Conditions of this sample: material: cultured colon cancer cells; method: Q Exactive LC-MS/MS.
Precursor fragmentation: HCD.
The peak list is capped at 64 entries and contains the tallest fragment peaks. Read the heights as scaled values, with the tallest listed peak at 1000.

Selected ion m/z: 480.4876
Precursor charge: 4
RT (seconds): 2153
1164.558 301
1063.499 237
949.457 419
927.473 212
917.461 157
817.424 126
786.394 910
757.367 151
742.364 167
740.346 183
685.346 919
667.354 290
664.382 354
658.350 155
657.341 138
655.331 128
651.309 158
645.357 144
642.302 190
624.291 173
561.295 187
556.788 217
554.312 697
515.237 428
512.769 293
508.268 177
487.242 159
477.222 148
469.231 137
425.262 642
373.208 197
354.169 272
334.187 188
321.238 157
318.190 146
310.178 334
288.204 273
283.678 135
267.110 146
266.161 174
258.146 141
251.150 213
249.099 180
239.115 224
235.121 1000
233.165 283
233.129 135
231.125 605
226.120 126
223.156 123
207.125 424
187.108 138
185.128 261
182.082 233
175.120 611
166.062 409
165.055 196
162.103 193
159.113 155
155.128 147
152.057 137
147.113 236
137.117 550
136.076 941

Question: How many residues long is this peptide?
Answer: 15 residues.

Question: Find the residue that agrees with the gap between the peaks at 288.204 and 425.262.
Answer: Delta = 137.058; match: histidine (H) (residue mass 137.059).

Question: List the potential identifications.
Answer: IFDNKHTNYTMEHIR (0.99)

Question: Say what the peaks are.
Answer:
| m/z | ion |
|---|---|
| 175.120 | y1 |
| 288.204 | y2 |
| 425.262 | y3 |
| 554.312 | y4 |
| 685.346 | y5 |
| 786.394 | y6 |
| 949.457 | y7 |
| 1063.499 | y8 |
| 1164.558 | y9 |
| 651.309 | y10++ |
| 642.302 | y10-H2O++ |
| 233.165 | a2 |
| 136.076 | immonium Y |